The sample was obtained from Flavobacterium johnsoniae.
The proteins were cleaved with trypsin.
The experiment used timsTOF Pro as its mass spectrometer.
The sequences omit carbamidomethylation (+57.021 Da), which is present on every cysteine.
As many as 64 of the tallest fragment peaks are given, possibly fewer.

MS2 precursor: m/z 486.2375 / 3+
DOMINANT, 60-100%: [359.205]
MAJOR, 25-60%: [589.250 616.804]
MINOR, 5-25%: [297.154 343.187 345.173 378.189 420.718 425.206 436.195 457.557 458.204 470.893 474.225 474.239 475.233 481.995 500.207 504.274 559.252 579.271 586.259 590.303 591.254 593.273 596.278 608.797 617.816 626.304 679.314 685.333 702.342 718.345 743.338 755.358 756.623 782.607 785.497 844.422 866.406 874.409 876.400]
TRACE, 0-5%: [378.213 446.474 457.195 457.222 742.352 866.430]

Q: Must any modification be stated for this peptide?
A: Yep: deamidation on N8.

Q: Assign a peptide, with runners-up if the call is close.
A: SHNRPYLN[+0.9840]DSPR [98%]

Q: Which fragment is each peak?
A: 359.205 [y3], 474.225 [y4], 589.250 [y5], 702.342 [y6], 616.804 [y10(2+)], 685.333 [y11(2+)], 457.222 [y11(3+)], 755.358 [b6], 378.189 [b6(2+)], 593.273 [b10(2+)]